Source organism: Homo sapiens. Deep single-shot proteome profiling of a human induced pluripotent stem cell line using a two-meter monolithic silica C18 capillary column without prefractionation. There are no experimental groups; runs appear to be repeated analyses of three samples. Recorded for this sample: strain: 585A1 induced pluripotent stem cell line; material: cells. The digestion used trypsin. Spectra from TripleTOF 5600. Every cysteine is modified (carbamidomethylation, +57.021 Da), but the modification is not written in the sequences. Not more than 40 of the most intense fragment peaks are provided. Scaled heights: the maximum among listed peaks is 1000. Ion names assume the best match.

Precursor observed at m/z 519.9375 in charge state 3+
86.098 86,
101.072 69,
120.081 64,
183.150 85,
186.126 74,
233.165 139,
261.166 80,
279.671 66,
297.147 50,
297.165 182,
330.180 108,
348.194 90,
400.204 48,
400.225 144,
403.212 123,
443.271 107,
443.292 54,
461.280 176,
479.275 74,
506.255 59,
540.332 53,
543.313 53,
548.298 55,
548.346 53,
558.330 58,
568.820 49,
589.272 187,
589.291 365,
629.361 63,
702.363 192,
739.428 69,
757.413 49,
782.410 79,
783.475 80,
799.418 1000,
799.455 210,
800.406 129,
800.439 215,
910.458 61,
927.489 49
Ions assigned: 86.098 -> immonium L/I, 279.671 -> y6++, 558.330 -> y6, 629.361 -> y7
Matches:
  AASEAAAAAGSAALAAGAR (low)
Precursor neutral mass: 1556.791 Da